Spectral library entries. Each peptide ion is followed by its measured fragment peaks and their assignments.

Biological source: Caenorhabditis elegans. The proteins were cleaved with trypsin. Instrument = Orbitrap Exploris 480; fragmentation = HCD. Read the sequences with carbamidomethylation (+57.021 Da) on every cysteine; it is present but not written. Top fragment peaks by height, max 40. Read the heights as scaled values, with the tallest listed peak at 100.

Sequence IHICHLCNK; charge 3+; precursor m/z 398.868
[
(120.080,15)
(129.102,73) (y1-H2O)
(130.086,28) (y1-NH3)
(133.042,64) (imm(C(cam)))
(136.075,24)
(144.011,20)
(147.112,37) (y1)
(166.060,42)
(172.071,14)
(175.118,21)
(178.063,55)
(181.060,13)
(185.164,49)
(201.123,22)
(223.154,40) (a2)
(234.123,17)
(251.149,47) (b2)
(260.625,23)
(272.069,15)
(289.095,39)
(307.142,33)
(317.169,19)
(335.154,28)
(361.171,100) (y8^3)
(389.169,21)
(394.174,76)
(411.180,25) (internal HIC)
(416.179,20) (y6^2)
(421.184,21) (y3)
(468.203,14)
(472.721,25) (y7^2)
(507.258,62)
(534.266,23) (y4)
(541.252,32) (y8^2)
(570.273,15)
(585.242,87)
(618.286,47)
(671.322,16) (y5)
(684.301,20)
(831.352,18) (y6)
]
Certainty: 99%

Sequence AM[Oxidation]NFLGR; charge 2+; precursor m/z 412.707
[
(120.080,18) (imm(F))
(127.086,13)
(129.102,5)
(138.054,86)
(147.112,7)
(155.081,23) (b2-CH4SO)
(172.108,4)
(175.118,12) (y1)
(196.144,7)
(202.052,21)
(219.079,18) (b2)
(231.113,5)
(232.139,30) (y2)
(234.122,4) (internal NF-CO)
(262.085,4) (internal M[Oxidation]N)
(262.115,4) (internal NF)
(269.124,7) (b3-CH4SO)
(276.165,8)
(333.122,7) (b3)
(336.675,6)
(345.228,19)
(346.225,5)
(368.675,8) (y6-NH3^2)
(372.195,9)
(377.187,7) (y6^2)
(380.707,32) (precursor-CH4SO^2)
(436.073,4)
(480.756,8)
(492.289,29) (y4)
(493.301,4)
(589.302,13) (y5-NH3)
(603.340,4)
(606.333,100) (y5)
(617.313,4)
(689.374,5) (y6-CH4SO)
(700.338,7)
(701.330,6)
(709.359,4)
(717.356,4)
(764.338,8)
]
Certainty: 99%

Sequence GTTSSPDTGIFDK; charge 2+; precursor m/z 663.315
[
(129.101,10) (y1-H2O)
(131.081,11) (a2)
(141.065,6) (b2-H2O)
(147.112,10) (y1)
(159.076,14) (b2)
(161.091,5) (internal TS-CO)
(171.076,14) (internal TS-H2O)
(189.086,6) (internal TS)
(196.107,5)
(224.103,8)
(240.097,4)
(242.112,27) (b3-H2O)
(258.108,8)
(262.138,7) (y2)
(311.134,6)
(329.143,10) (b4-H2O)
(363.126,6)
(371.151,7) (internal PDTG)
(380.153,10)
(398.166,13)
(409.205,20) (y3)
(416.174,9) (b5-H2O)
(446.723,15) (y8^2)
(456.242,4)
(481.233,7) (y9-H2O^2)
(484.237,5) (internal PDTGI)
(490.234,6) (y9^2)
(566.265,12)
(579.310,12) (y5)
(616.790,4)
(631.304,5) (internal PDTGIF)
(645.299,9)
(680.356,23) (y6)
(746.327,8)
(795.385,8) (y7)
(892.435,100) (y8)
(979.467,33) (y9)
(1066.498,32) (y10)
(1167.545,12) (y11)
(1168.530,6)
]
Certainty: 99%